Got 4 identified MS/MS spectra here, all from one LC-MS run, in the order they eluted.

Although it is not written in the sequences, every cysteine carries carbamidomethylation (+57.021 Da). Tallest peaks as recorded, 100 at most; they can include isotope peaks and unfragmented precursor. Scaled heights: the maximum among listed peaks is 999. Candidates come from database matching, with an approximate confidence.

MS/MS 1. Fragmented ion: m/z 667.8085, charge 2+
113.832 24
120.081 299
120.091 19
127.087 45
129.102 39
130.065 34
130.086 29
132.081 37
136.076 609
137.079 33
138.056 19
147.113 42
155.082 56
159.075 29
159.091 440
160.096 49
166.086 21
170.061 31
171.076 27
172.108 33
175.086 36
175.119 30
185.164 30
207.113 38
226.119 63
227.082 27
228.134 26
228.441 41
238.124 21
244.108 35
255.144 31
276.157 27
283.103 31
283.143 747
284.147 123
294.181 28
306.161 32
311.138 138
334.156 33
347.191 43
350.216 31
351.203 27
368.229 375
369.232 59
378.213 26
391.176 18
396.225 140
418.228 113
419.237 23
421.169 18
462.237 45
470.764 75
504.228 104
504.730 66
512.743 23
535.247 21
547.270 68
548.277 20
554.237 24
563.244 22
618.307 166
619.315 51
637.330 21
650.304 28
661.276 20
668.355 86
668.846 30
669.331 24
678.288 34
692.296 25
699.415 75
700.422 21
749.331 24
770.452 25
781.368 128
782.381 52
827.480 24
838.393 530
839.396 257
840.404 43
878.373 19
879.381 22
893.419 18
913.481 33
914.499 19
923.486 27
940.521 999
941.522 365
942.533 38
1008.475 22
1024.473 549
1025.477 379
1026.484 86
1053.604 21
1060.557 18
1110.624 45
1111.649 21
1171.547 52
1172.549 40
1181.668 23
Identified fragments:
ion	m/z
F immonium	120.08
y1-H2O	129.10
y1-NH3	130.09
Y immonium	136.08
Y immonium iso1	137.08
y1	147.11
W immonium	159.09
W immonium iso1	160.10
internal-WG	244.11
y2	276.16
a2	283.14
a2 iso1	284.15
internal-FW-CO	306.16
b2	311.14
internal-FW	334.16
y3	347.19
internal-FWG	391.18
y4	418.23
internal-GYAE	421.17
y9-NH3^2+	504.23
y9-NH3^2+ iso1	504.73
y9^2+	512.74
y5	547.27
y5 iso1	548.28
b4	554.24
y6	618.31
y6 iso1	619.32
y7	781.37
y8	838.39
y8 iso1	839.40
y8 iso2	840.40
y9	1024.47
y9 iso1	1025.48
y9 iso2	1026.48
y10	1171.55
y10 iso1	1172.55
Possible identities:
  YFWGYAEAAEK (confidence 99%)
Mods: none; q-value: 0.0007; Stretches of unproven order: none

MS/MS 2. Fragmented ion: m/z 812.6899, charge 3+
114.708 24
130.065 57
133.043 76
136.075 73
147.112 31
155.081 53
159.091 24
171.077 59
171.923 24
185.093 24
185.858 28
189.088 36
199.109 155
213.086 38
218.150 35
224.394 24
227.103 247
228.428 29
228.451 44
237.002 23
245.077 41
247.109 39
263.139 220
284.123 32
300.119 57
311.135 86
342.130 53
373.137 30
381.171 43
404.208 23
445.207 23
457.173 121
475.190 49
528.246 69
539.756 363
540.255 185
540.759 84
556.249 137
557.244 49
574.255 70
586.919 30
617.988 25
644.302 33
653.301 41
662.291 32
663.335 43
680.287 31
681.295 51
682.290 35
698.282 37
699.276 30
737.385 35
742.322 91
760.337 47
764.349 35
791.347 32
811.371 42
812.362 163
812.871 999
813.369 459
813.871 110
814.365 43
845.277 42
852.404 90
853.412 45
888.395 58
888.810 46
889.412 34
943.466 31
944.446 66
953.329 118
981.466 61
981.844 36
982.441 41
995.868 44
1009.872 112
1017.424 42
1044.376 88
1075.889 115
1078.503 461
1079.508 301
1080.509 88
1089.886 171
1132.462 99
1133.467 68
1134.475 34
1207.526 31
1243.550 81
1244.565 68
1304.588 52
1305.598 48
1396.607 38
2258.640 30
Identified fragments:
ion	m/z
Y immonium	136.08
y1	147.11
W immonium	159.09
internal-DP-CO	185.09
a2	199.11
internal-DP	213.09
y2	218.15
b2	227.10
internal-ED	245.08
internal-M(ox)V	247.11
internal-EDP	342.13
internal-QED	373.14
b4-H2O	457.17
b4	475.19
y9^2+	539.76
y9^2+ iso1	540.26
y9^2+ iso2	540.76
b5-H2O	556.25
b5	574.26
y11-NH3^2+	644.30
y6	737.39
b6-H2O	742.32
b6	760.34
y7	852.40
y7 iso1	853.41
b7	888.40
y8	981.47
b8	1017.42
y9	1078.50
y9 iso1	1079.51
y9 iso2	1080.51
b9	1132.46
b9 iso1	1133.47
b9 iso2	1134.48
y10	1207.53
y11	1304.59
y11 iso1	1305.60
Possible identities:
  EPTM(ox)VWQEDPEPEDENLYAK (confidence 99%)
Mods: oxidation on M4; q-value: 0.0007; Source protein: NADH dehydrogenase [ubiquinone] 1 beta subcomplex subunit 11, mitochondrial (Ndufb11, A6JZT7); Stretches of unproven order: E1-P2, T3-M4, E15-Y18

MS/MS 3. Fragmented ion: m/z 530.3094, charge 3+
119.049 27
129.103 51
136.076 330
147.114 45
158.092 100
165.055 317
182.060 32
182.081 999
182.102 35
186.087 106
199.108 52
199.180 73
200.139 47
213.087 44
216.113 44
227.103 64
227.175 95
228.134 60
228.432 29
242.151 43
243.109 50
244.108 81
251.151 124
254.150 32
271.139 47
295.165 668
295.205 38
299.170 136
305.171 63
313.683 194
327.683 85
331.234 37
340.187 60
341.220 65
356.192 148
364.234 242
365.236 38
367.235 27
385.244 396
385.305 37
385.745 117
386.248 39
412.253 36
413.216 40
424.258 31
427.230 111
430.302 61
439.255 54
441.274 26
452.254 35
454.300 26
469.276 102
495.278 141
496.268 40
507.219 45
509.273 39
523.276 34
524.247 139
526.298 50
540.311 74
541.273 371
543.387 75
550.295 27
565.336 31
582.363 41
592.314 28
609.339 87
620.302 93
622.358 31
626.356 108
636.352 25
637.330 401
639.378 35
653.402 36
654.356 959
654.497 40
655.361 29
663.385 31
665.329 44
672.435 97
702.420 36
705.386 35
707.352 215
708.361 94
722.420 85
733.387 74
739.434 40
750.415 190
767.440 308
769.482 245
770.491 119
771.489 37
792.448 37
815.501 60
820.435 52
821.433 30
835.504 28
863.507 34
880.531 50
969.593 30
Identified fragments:
ion	m/z
y1-H2O	129.10
y1	147.11
y2-H2O	200.14
b2	251.15
y3	331.23
b3	364.23
b3 iso1	365.24
y7^2+	385.24
y7^2+ iso1	385.75
y7^2+ iso2	386.25
y4	430.30
b4	495.28
y5	543.39
y6	672.44
b6	707.35
b6 iso1	708.36
y7	769.48
y7 iso1	770.49
y7 iso2	771.49
a7	792.45
b7	820.44
b7 iso1	821.43
Possible identities:
  IHIMPDIPEIVLAK (confidence 99%)
Mods: none; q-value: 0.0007; Stretches of unproven order: I1-H2, P5-D6, L12-A13

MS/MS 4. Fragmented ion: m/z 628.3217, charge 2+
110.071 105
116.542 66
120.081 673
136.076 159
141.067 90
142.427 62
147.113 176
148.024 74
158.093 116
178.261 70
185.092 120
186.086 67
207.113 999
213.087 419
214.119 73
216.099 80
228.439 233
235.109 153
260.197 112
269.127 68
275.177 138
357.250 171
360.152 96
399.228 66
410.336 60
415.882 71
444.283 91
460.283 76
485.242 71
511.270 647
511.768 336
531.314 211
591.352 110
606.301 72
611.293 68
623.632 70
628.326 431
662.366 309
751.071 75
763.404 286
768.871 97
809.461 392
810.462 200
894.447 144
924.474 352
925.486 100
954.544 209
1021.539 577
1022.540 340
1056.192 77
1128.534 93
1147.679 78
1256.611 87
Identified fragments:
ion	m/z
F immonium	120.08
y1	147.11
internal-SP	185.09
a2	207.11
internal-PD	213.09
b2	235.11
y2	260.20
y3	357.25
y4	444.28
y9^2+	511.27
y9^2+ iso1	511.77
y5	591.35
prec^2+	628.33
y7	809.46
y7 iso1	810.46
y8	924.47
y8 iso1	925.49
y9	1021.54
y9 iso1	1022.54
Possible identities:
  SFPDFAFSPLK (confidence 99%)
Mods: none; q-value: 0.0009; Source protein: Toll-like receptor 13 (Tlr13, A0A0U1RS05); Stretches of unproven order: S1-F2, F5-A6

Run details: The sample originates from Rattus norvegicus. The study profiles the proteins in two decellularized rat-derived scaffolds to judge their capacity to induce vascular regeneration as vascular grafts. It compares a decellularized polycaprolactone fiber skeleton reinforced biotube with decellularized thoracic artery using label-free proteomics. Sample conditions: material: decellularized polycaprolactone fiber reinforced biotube. Protein cleavage by trypsin. The instrument was Orbitrap Fusion, and the fragmentation method was HCD.